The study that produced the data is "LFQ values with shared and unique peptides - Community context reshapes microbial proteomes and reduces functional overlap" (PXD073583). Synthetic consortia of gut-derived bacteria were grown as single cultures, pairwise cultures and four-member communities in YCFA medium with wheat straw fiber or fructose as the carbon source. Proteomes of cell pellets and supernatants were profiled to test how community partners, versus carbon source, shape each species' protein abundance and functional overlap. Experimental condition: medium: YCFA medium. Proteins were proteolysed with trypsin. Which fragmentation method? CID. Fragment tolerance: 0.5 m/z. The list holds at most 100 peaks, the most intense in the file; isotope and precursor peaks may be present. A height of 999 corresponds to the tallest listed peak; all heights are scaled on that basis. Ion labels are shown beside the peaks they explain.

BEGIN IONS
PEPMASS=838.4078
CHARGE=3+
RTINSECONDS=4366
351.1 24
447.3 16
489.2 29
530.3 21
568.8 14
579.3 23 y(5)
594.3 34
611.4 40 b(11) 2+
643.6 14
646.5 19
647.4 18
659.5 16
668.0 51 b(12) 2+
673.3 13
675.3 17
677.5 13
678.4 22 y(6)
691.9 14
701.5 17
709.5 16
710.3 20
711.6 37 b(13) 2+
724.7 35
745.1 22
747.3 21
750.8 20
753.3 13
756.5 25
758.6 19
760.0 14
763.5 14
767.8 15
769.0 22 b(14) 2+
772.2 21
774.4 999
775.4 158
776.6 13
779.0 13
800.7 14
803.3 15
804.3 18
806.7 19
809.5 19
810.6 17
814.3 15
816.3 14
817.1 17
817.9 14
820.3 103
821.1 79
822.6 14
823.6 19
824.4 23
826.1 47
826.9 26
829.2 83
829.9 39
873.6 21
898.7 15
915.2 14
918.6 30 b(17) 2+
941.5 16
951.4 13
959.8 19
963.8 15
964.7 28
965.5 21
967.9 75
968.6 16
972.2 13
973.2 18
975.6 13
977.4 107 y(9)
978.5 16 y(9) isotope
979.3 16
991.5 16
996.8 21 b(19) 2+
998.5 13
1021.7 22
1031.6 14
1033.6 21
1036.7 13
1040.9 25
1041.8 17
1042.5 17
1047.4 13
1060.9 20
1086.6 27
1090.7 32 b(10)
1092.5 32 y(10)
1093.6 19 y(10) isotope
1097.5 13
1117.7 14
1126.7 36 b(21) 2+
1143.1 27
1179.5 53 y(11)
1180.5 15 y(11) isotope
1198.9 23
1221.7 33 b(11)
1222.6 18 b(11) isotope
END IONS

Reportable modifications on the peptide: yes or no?
No, nothing to report.

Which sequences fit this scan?
EAQILEGHLVMISDPAMVGEMDK (98%)

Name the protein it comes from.
Phosphoenolpyruvate-protein phosphotransferase (SAMN02745229_00590, A0A1M5TQV7, Butyrivibrio fibrisolvens), residues 67 to 89.

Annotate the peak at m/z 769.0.
The m/z 769.0 peak is b(14) 2+, meaning the first 14 residues (EAQILEGHLVMISD), charge 2+.

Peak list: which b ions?
b10, b11, b12, b13, b14, b17, b19 and b21.

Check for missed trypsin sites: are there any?
No.